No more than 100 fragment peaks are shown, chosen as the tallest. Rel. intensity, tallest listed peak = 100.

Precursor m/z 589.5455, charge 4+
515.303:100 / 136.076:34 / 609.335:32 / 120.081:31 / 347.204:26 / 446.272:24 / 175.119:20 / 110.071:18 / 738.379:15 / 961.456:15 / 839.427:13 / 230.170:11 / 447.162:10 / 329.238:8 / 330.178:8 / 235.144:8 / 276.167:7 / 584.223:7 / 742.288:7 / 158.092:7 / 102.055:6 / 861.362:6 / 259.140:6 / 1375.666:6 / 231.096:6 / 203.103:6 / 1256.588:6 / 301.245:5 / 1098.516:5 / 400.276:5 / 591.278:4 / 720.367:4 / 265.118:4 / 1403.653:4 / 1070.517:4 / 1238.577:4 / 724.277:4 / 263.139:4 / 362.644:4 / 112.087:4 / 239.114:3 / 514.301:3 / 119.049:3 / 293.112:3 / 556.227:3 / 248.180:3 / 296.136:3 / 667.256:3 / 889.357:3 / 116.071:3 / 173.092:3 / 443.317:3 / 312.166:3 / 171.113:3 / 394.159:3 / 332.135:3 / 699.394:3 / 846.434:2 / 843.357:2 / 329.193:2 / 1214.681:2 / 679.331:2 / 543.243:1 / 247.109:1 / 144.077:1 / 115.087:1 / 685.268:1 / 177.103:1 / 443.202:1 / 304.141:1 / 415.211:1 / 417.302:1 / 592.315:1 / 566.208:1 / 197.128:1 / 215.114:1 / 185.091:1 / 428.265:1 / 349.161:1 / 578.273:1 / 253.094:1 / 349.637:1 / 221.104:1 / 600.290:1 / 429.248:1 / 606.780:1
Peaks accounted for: Imm-E at 102.055, Imm-H at 110.071, Imm-R-NH3 at 112.087, Imm-F at 120.081, Imm-Y at 136.076, y1-NH3 at 158.092, int VA at 171.113, int AT at 173.092, y1 at 175.119, int TE-CO at 203.103, int HT-H2O at 221.104, intact tag at 230.170, int TE at 231.096, int YV-CO at 235.144, int HT at 239.114, int HD at 253.094, y2-NH3 at 259.140, int YV at 263.139, int EY-CO at 265.118, y2 at 276.167, int EY at 293.112, int HTG at 296.136, a1 at 301.245, y3-H2O at 329.193, b1 at 329.238, y3-NH3 at 330.178, int PD(-18.01)H at 332.135, y3 at 347.204, int TEY at 394.159, b2 at 400.276, y4-H2O at 428.265, y4-NH3 at 429.248, int HTGF at 443.202, y4 at 446.272, int DPD(-18.01)H at 447.162, b3 at 515.303, int PD(-18.01)HDH at 584.223, b9-H2O++ at 591.278, y5-NH3 at 592.315, b9++ at 600.290, y5 at 609.335, int PD(-18.01)HDHT at 685.268, y6-H2O at 720.367, y6 at 738.379, y7 at 839.427, b6 at 846.434, b7 at 961.456, a8 at 1070.517, b8 at 1098.516, b10-H2O at 1238.577, b10 at 1256.588, a11 at 1375.666, b11 at 1403.653
Ranked matches:
* (+229.16)-VADPD(-18.01)HDHTGFLTEYVATR 0.70
* (+229.16)-VADPDHD(-18.01)HTGFLTEYVATR 0.20
The fragments leave the site open.
Taxon: Homo sapiens
Precursor neutral mass: 2354.153 Da

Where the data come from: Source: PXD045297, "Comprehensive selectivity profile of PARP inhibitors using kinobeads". organism=Homo sapiens. Sample conditions: material: lysate mix of HEK293, K-562, HepG2 cells and placenta; method: kinobeads pull-down, TMT labelled. Proteins were subjected to digestion with trypsin.